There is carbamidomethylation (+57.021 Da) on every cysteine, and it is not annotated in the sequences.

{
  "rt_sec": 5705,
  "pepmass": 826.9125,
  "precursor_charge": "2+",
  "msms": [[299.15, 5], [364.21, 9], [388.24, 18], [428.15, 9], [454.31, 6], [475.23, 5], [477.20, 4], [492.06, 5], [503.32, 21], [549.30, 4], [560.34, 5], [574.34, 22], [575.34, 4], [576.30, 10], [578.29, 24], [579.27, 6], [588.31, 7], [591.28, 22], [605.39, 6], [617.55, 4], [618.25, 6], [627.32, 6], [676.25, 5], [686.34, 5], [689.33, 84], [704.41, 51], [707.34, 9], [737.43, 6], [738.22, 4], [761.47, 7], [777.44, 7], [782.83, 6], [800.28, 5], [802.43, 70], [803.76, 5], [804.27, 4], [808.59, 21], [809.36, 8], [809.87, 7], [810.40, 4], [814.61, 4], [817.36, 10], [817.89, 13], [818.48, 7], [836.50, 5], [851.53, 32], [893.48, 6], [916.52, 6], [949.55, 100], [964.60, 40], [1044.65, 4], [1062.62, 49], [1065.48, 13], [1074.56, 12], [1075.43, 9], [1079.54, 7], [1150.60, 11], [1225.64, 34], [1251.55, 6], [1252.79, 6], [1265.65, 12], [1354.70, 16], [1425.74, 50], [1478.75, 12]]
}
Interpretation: VQAEYLFIDADGGVR
Probability correct: 0.99
Elemental formula: C74H113N19O24; Precursor error: -6.1 ppm; Intensity explained: 72%; Backbone bonds with an ion: 12 of 14; Taxon: Prymnesium parvum; Order not fixed by the main ion series: G12-V14
Peak assignments:
ion	m/z
y9	949.55
y7	689.33
y8	802.43
b6	704.41
y13	1425.74
y10	1062.62
b8	964.60
y11	1225.64
b7	851.53
b5	591.28
y6	574.34
y5	503.32
y4	388.24
y12	1354.70
precursor-H2O++	817.89
b14	1478.75
b11	1265.65
b10	1150.60
b4	428.15
b9	1079.54
y14++	777.44
b3	299.15
b6-H2O	686.34
y9++	475.23
y6 M+1	575.34
y10-H2O	1044.65

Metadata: This one is from Prymnesium parvum. Bottom-up label-free proteomics of the haptophyte alga Prymnesium parvum strain 12B1, aimed at finding tryptic peptides that confirm expression of the putative giant PKZILLA polyketide synthase proteins. One cell pellet was digested and injected three times as technical replicates. Recorded for this sample: strain: 12B1; material: lyophilized cell pellet; extract: tryptic peptides (urea/SDS lysate). enzyme=trypsin. Fragment spectra were generated by CID and measured on Orbitrap Fusion. Fragment masses are of low resolution, good to about 0.5 m/z.